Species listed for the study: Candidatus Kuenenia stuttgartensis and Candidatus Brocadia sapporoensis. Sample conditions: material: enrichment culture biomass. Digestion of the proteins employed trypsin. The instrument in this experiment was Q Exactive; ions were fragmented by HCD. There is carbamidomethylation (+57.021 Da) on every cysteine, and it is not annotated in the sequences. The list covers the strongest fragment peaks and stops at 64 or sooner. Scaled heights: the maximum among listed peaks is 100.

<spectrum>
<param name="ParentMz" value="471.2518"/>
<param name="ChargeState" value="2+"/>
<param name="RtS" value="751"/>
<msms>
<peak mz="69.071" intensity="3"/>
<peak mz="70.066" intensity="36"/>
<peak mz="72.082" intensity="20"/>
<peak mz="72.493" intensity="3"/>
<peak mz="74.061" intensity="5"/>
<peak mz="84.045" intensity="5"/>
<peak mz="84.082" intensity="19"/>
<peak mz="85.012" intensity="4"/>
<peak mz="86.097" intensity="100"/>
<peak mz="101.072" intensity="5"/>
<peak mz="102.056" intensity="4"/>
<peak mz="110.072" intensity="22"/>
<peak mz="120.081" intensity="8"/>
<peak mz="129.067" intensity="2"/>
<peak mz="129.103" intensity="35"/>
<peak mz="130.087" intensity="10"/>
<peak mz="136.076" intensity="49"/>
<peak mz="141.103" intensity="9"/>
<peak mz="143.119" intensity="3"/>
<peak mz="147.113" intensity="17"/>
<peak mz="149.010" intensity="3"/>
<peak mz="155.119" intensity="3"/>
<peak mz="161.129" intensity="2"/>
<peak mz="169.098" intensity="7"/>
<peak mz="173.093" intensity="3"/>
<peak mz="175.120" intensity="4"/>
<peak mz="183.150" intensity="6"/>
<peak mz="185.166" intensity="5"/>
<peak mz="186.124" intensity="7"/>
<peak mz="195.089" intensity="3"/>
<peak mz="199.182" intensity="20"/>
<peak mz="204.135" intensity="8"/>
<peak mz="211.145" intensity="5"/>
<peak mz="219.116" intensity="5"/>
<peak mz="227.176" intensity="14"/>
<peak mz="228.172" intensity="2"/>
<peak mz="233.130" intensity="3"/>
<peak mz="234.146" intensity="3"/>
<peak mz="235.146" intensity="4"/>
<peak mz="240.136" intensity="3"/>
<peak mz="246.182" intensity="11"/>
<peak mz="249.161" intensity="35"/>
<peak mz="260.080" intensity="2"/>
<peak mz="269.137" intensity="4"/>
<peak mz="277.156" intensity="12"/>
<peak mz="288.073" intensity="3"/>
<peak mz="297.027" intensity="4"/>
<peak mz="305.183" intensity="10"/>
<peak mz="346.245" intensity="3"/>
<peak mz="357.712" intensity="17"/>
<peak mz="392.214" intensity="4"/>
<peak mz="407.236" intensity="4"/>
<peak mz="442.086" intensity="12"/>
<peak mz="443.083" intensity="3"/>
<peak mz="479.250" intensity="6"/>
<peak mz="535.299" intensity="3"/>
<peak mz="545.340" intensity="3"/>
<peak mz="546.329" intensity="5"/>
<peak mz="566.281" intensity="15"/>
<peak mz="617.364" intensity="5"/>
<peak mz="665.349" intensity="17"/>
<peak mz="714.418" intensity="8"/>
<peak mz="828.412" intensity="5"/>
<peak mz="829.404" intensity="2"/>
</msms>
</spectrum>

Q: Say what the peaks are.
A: y1 +K 147.11 | y2 +G 204.14 | y3 +T 305.18 | y4 +S 392.21 | y5 +S 479.25 | y6 +S 566.28 | y7 +V 665.35 | y8 +Y 828.41 | b2 +IY 277.16 | y1-H2O 129.10 | y1-NH3 130.09 | y2-H2O 186.12 | a2 249.16 | imm(V) 72.08 | imm(T) 74.06 | imm(K-NH3) 84.08 | imm(L/I) 86.10 | imm(Y) 136.08

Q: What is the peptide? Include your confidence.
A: IYVSSSTGK
Posterior probability: 99%

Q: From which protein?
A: Cobalt-zinc-cadmium resistance protein CzcA (czcA, Q1Q4X2, Kuenenia stuttgartiensis), residues 801 to 809.

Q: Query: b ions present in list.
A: b2.